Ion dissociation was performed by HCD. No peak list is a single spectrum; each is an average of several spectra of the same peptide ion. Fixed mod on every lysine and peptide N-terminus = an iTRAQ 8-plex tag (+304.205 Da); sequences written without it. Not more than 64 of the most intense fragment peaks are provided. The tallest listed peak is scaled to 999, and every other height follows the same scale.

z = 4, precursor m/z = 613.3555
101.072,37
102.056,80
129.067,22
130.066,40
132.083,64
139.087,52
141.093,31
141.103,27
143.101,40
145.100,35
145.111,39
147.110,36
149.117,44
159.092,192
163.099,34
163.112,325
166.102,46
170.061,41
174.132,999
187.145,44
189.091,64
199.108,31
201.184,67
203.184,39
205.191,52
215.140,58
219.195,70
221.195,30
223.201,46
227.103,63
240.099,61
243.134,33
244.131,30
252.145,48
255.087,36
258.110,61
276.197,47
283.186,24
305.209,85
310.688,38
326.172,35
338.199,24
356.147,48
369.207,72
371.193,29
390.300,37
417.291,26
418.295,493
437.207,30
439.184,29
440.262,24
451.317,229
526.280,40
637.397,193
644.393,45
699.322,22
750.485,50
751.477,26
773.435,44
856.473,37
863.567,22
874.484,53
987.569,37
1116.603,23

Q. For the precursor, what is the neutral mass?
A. Mass (neutral) 2449.393 Da, computed as (m/z − 1.00728) × 4.

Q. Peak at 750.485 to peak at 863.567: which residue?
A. The gap is 113.082, which matches leucine or isoleucine (L/I), residue mass 113.084.

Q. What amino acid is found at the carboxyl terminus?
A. Residue: lysine (K).

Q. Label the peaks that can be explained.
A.
m/z 451.317: y1+ +K
m/z 637.397: y2+ +W
m/z 750.485: y3+ +L
m/z 863.567: y4+ +L
m/z 418.295: b1+ +L
m/z 644.393: b3+ +PE
m/z 773.435: b4+ +E
m/z 874.484: b5+ +T
m/z 987.569: b6+ +L
m/z 1116.603: b7+ +E
m/z 310.688: y2-NH3++
m/z 856.473: b5-H2O+
m/z 390.300: a1+
m/z 356.147: internal PEE
m/z 371.193: internal LEQ
m/z 699.322: internal PEETLE
m/z 101.072: Imm-Q
m/z 102.056: Imm-E
m/z 159.092: Imm-W
m/z 305.209: intact tag
m/z 751.477: y3+ 13C

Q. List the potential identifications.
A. LPEETLEQELTLLWK - near certain, 99%